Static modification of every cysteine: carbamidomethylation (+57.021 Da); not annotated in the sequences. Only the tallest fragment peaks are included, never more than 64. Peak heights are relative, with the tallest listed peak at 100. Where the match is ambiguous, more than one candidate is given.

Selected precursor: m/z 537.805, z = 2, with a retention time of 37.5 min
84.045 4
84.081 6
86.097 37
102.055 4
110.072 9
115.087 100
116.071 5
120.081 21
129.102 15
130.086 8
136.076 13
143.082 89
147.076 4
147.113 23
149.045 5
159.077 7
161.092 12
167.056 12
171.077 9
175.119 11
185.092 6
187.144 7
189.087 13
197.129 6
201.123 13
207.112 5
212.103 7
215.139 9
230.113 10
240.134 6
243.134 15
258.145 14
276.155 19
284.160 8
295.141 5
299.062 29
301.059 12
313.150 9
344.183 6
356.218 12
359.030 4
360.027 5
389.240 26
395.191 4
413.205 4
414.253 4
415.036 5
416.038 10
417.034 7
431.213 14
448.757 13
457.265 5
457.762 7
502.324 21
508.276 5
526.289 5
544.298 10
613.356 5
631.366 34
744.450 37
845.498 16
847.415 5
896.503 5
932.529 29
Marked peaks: Imm-E-H2O at 84.045 | Imm-K-NH3 at 84.081 | Imm-L/I at 86.097 | Imm-E at 102.055 | a2 at 115.087 | y1-H2O at 129.102 | y1-NH3 at 130.086 | b2 at 143.082 | y1 at 147.113 | AS internal at 159.077 | ST-CO internal at 161.092 | ST-H2O internal at 171.077 | TL-CO internal at 187.144 | ST internal at 189.087 | TL-H2O internal at 197.129 | b3-H2O at 212.103 | TL internal at 215.139 | b3 at 230.113 | LE internal at 243.134 | y2-H2O at 258.145 | y2 at 276.155 | b4-H2O at 313.150 | TLE internal at 344.183 | LEI internal at 356.218 | y3 at 389.240 | STLE internal at 431.213 | TLEI internal at 457.265 | y8-H2O++ at 457.762 | y4 at 502.324 | y5-H2O at 613.356 | y5 at 631.366 | y6 at 744.450 | y7 at 845.498 | y8 at 932.529
Leading candidate: AASTLEIIEK
ID confidence: 0.99
Mods: none
Formula: C47H83N11O17
Calculated monoisotopic mass: 1073.5968 Da
Share of listed intensity explained: 72%
Bonds covered: 8 of 9
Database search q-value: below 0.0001
Species: Frankia alni
Measured neutral mass: 1073.595 Da
Stretches of unproven order: none

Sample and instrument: This one is from Frankia alni ACN14a. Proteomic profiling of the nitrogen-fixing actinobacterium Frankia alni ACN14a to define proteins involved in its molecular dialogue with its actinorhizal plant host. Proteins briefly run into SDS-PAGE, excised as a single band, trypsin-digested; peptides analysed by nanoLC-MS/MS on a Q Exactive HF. Recorded for this sample: strain: ACN14a. The proteins underwent trypsin digestion.